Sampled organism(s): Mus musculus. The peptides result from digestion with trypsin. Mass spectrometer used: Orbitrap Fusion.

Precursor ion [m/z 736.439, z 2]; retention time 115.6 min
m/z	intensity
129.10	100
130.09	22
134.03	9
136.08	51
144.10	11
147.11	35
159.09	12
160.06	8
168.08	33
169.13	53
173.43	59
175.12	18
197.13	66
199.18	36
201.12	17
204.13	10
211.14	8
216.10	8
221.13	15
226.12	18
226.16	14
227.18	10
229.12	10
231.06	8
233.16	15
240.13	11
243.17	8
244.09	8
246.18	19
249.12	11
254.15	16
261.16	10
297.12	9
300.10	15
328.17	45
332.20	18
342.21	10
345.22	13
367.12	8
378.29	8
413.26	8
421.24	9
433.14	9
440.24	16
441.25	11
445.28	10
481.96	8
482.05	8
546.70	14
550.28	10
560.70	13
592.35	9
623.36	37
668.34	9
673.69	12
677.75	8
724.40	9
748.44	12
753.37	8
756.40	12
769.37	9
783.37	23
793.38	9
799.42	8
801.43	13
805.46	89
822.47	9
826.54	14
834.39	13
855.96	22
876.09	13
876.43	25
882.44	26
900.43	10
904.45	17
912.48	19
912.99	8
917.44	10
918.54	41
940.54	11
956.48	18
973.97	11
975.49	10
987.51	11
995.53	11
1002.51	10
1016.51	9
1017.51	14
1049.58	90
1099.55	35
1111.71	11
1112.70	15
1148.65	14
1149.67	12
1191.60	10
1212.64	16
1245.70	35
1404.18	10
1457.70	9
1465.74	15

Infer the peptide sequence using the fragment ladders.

Precursor neutral mass is 1470.863 Da (m/z 736.439, charge state 2+).

In the y series, reading runs from the C-terminus and begins at water plus a proton (19.018):
y1 147.11: +128.09 = K
y2 204.13: +57.02 = G
y3 332.20: +128.07 = Q
y4 445.28: +113.08 = L/I
y5 592.35: +147.07 = F
y? 748.44: +156.09 = a gap that may be R, or G + V (this step gives no order)
y? 805.46: +57.02 = G
y? 918.54: +113.08 = L/I
y? 1049.58: +131.04 = M
y? 1148.65: +99.07 = V
y? 1245.70: +97.05 = P
MH+ exceeds the last y ion by 226.17, corresponding to a gap consistent with L/I + L/I

These steps get as far as <226.17>PVMLG<156.09>FLQGK, leaving the gaps open. Read L as L or I.

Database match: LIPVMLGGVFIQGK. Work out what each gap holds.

LI weighs 226.168, for the gap of 226.17.
GV weighs 156.090, for the gap of 156.09.
Whole peptide: calculated 1470.863 Da, measured 1470.863.

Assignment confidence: confident, 99%
Marked peaks:
* 129.10 = y1-H2O
* 130.09 = y1-NH3
* 147.11 = y1
* 199.18 = a2
* 204.13 = y2
* 227.18 = b2
* 328.17 = int PVM
* 332.20 = y3
* 441.25 = int IPVM
* 445.28 = y4
* 592.35 = y5
* 623.36 = y12^2
* 748.44 = y7
* 805.46 = y8
* 918.54 = y9
* 1049.58 = y10
* 1148.65 = y11
* 1245.70 = y12
Apparently also in the isolation window: TRLQQELDDLLVDLDHQR (3+, m/z 736.39): y1 175.12, y3 440.24, b6 756.40, y6 783.37, y7 882.44, y8 995.53, b9 1099.55, b10 1212.64